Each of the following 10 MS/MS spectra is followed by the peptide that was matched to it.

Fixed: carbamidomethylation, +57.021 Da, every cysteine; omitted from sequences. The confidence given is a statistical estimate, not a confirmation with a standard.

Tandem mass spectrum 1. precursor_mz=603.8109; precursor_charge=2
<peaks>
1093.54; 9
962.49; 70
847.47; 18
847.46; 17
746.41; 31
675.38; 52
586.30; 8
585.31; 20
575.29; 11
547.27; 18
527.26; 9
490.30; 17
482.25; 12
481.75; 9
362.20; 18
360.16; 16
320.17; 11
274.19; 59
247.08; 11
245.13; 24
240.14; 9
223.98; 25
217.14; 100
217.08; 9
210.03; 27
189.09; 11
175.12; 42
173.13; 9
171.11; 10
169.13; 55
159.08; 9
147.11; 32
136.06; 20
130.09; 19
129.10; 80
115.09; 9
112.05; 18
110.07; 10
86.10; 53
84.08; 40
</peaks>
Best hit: IMDTAGQKGTGK
Assignment confidence: 0.99
Other contenders: nothing close
PTMs: none | Intensity explained: 62% | Backbone bonds with an ion: 8 of 11 | Residues the ladder does not order: G6-Q7, G9-G11
Assigned peaks: 84.08: K-NH3 immonium, 86.10: L/I immonium, 129.10: y1-H2O, 130.09: y1-NH3, 147.11: y1, 159.08: int. GT, 217.08: int. DT, 217.14: a2, 245.13: b2, 247.08: int. MD, 360.16: b3, 362.20: y4, 481.75: y10²⁺, 490.30: y5, 547.27: y11²⁺, 675.38: y7, 746.41: y8, 847.46: y9, 962.49: y10, 1093.54: y11

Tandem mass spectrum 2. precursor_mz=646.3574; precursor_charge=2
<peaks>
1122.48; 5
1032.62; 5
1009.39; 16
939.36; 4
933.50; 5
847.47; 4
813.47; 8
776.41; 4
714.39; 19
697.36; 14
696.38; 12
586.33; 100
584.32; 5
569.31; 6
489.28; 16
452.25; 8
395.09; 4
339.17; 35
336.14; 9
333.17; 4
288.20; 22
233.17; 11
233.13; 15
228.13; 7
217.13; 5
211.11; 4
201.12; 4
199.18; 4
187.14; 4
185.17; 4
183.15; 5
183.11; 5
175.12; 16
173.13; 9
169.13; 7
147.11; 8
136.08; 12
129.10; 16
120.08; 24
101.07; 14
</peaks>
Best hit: TVPFNIICLSK
Assignment confidence: 0.90
Other contenders: nothing close
PTMs: only the fixed ones | Intensity explained: 15% | Backbone bonds with an ion: 3 of 10 | Residues the ladder does not order: T1-V2, P3-F4, N5-S10
Assigned peaks: 120.08: F immonium, 129.10: y1-H2O, 147.11: y1, 173.13: a2, 183.11: b2-H2O, 201.12: b2, 847.47: y7

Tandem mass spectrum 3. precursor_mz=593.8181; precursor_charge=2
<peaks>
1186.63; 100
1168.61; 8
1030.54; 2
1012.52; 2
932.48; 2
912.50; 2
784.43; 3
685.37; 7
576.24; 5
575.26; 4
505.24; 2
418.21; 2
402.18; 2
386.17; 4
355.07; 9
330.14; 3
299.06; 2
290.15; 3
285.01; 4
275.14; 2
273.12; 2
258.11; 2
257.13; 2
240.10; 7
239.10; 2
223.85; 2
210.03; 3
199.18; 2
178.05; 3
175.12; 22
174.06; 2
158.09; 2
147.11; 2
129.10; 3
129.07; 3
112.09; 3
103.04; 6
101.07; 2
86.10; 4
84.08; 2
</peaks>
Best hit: (+42.01)-SQQVGNSIRR
Assignment confidence: 0.90
Other contenders: nothing close
PTMs: acetylation on the N-terminus | Intensity explained: 67% | Backbone bonds with an ion: 3 of 9 | Residues the ladder does not order: S1-Q2, V4-R9
Assigned peaks: 86.10: L/I immonium, 101.07: Q immonium, 112.09: R-NH3 immonium, 158.09: y1-NH3, 175.12: y1, 240.10: b2-H2O, 258.11: b2, 386.17: b3, 685.37: y6-NH3, 784.43: y7-NH3, 912.50: y8-NH3, 1012.52: b9, 1186.63: prec

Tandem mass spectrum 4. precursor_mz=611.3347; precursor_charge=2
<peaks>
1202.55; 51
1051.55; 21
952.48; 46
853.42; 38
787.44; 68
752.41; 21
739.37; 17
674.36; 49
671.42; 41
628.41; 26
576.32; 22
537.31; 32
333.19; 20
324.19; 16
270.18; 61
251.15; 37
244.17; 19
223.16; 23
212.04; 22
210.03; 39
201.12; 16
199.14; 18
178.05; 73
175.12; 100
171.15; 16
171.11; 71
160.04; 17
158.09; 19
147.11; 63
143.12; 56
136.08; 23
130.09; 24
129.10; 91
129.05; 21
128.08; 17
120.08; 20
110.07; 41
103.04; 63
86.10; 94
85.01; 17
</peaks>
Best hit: AVVVNYKDTGR
Assignment confidence: 0.99
Other contenders: nothing close
PTMs: none | Intensity explained: 32% | Backbone bonds with an ion: 7 of 10 | Residues the ladder does not order: A1-V2, K7-D8, T9-G10
Assigned peaks: 136.08: Y immonium, 143.12: a2, 158.09: y1-NH3, 171.11: b2, 175.12: y1, 270.18: b3, 333.19: y3, 576.32: y5, 739.37: y6, 853.42: y7, 952.48: y8, 1051.55: y9

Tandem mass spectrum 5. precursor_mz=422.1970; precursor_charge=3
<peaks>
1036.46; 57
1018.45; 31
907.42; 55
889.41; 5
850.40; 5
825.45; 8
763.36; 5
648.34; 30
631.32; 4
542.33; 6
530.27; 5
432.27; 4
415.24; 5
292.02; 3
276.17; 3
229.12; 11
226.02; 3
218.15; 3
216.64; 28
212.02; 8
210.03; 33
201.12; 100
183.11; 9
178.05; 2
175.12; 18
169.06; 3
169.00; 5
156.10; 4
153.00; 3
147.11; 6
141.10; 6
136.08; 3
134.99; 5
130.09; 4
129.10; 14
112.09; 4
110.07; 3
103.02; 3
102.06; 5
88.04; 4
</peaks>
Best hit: DLEGSDTDTRR
Assignment confidence: 0.99
Other contenders: nothing close
PTMs: none | Intensity explained: 73% | Backbone bonds with an ion: 7 of 10 | Residues the ladder does not order: D1-L2, T7-D8, T9-R10
Assigned peaks: 88.04: a1, 102.06: E immonium, 112.09: R-NH3 immonium, 175.12: y1, 201.12: a2, 216.64: y3²⁺, 229.12: b2, 415.24: y3-NH3, 432.27: y3, 530.27: y4-NH3, 631.32: y5-NH3, 648.34: y5, 763.36: y6, 850.40: y7, 889.41: y8-H2O, 907.42: y8, 1018.45: y9-H2O, 1036.46: y9

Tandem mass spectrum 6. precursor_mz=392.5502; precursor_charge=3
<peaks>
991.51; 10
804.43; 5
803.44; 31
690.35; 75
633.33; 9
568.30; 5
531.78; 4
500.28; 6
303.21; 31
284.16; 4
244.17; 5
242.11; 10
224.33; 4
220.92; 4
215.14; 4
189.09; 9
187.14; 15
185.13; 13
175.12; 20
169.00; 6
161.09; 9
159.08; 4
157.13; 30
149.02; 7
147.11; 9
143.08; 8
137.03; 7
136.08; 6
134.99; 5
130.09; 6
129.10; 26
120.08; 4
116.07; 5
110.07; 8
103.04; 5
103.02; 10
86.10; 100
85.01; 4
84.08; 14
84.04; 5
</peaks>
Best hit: LASTIGSQDKR
Assignment confidence: 0.99
Other contenders: nothing close
PTMs: none | Intensity explained: 71% | Backbone bonds with an ion: 7 of 10 | Residues the ladder does not order: S3-T4, S7-D9
Assigned peaks: 84.04: Q-NH3 immonium, 84.08: K-NH3 immonium, 86.10: L/I immonium, 157.13: a2, 159.08: int. AS, 161.09: int. ST-CO, 175.12: y1, 185.13: b2, 187.14: int. TI-CO, 189.09: int. ST, 215.14: int. TI, 244.17: a3, 303.21: y2, 531.78: y10²⁺, 633.33: y5, 690.35: y6, 803.44: y7, 991.51: y9

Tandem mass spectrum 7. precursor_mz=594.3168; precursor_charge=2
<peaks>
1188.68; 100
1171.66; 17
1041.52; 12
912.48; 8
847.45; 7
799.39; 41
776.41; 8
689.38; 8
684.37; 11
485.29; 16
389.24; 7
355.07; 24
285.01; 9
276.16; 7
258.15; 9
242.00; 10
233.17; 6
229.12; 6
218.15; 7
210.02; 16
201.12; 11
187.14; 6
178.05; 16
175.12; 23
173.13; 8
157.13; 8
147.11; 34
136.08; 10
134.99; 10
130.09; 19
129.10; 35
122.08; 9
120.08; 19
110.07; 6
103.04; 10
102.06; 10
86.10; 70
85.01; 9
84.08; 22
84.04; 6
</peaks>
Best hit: ARDLLDDLEK
Assignment confidence: 0.90
Other contenders: nothing close
PTMs: none | Intensity explained: 43% | Backbone bonds with an ion: 4 of 9 | Residues the ladder does not order: A1-D6
Assigned peaks: 84.04: E-H2O immonium, 84.08: K-NH3 immonium, 86.10: L/I immonium, 102.06: E immonium, 129.10: y1-H2O, 130.09: y1-NH3, 147.11: y1, 258.15: y2-H2O, 276.16: y2, 389.24: y3, 684.37: b6, 799.39: b7, 912.48: b8, 1041.52: b9

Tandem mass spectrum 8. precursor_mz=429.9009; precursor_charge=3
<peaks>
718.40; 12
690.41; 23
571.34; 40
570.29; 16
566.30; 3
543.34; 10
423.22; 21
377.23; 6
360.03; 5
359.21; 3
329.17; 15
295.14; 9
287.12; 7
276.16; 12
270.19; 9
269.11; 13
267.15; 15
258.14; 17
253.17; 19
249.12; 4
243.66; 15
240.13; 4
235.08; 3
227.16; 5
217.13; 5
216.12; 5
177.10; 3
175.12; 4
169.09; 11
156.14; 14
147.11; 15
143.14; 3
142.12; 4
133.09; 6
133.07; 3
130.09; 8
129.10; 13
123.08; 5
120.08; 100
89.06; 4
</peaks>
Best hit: LRPFGFFFEK
Assignment confidence: 0.99
Other contenders: nothing close
PTMs: none | Intensity explained: 70% | Backbone bonds with an ion: 6 of 9 | Residues the ladder does not order: L1-R2, P3-G5
Assigned peaks: 120.08: F immonium, 129.10: y1-H2O, 130.09: y1-NH3, 147.11: y1, 175.12: b3-H2O²⁺, 253.17: b2-NH3, 258.14: y2-H2O, 267.15: int. FF-CO, 270.19: b2, 276.16: y2, 295.14: int. FF, 423.22: y3, 543.34: a5, 570.29: y4, 571.34: b5, 690.41: a6, 718.40: b6

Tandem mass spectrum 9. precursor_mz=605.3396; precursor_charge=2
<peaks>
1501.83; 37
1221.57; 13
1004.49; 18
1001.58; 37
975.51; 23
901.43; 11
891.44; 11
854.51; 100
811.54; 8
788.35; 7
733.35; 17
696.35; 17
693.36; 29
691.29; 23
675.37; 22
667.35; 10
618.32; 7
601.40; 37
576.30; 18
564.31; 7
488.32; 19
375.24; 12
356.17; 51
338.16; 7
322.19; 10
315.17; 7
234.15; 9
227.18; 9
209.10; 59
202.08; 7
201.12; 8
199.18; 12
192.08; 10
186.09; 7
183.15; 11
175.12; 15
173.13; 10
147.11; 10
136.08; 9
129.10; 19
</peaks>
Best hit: AHFPAITPLSR
Assignment confidence: 0.90
Other contenders: nothing close
PTMs: none | Intensity explained: 37% | Backbone bonds with an ion: 4 of 10 | Residues the ladder does not order: A1-H2, P4-P8, L9-S10
Assigned peaks: 175.12: y1, 209.10: b2, 338.16: b3-H2O, 356.17: b3, 375.24: y3, 854.51: y8, 1001.58: y9

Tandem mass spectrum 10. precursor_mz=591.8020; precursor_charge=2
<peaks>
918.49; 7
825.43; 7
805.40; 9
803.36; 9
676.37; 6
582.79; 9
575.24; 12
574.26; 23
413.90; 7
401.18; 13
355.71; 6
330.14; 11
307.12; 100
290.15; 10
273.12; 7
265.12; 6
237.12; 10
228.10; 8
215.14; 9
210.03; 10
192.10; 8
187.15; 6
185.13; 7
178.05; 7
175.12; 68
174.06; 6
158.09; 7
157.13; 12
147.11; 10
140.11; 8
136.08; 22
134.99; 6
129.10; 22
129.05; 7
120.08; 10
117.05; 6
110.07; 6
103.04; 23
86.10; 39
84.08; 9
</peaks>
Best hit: YTIENINSTK
Assignment confidence: 0.90
Other contenders: nothing close
PTMs: none | Intensity explained: 26% | Backbone bonds with an ion: 4 of 9 | Residues the ladder does not order: Y1-T2, N5-T9
Assigned peaks: 84.08: K-NH3 immonium, 86.10: L/I immonium, 129.10: y1-H2O, 136.08: Y immonium, 147.11: y1, 237.12: a2, 265.12: b2, 582.79: prec-H2O²⁺, 676.37: y6, 805.40: y7, 918.49: y8

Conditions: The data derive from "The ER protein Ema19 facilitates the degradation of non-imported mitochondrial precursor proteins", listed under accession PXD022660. The study's record names Chlamydomonas reinhardtii and Saccharomyces cerevisiae. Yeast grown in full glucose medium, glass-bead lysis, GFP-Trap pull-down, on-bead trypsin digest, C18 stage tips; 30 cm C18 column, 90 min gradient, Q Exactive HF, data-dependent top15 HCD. The digestion used trypsin. The instrument used was Q Exactive HF. The peak lists were processed by MaxQuant, which moves fragments of known charge to their 1+ m/z.